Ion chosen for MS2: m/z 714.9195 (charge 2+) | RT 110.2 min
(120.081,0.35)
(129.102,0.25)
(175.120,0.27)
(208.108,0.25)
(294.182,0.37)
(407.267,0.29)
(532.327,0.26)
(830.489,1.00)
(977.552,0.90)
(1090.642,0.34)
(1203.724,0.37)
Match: QPLLFGAGIPLFR, probability 99%
Theoretical neutral mass: 1427.8289 Da
Explained intensity: 80%
Bonds covered: 6 of 12
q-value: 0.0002
Residues whose order the peaks leave open: Q1-P2, G6-I9, P10-F12
Interpreted peaks:
(120.081,0.35) [immonium F]
(129.102,0.25) [unassigned]
(175.120,0.27) [y1]
(208.108,0.25) [b2-18]
(294.182,0.37) [unassigned]
(407.267,0.29) [unassigned]
(532.327,0.26) [y4]
(830.489,1.00) [y8]
(977.552,0.90) [y9]
(1090.642,0.34) [y10]
(1203.724,0.37) [y11]

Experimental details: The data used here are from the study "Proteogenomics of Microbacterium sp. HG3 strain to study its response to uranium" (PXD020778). Sample source (organism): Microbacterium sp. Experimental condition: strain: HG3. The protease used was trypsin. What were the spectra measured on? Q Exactive HF.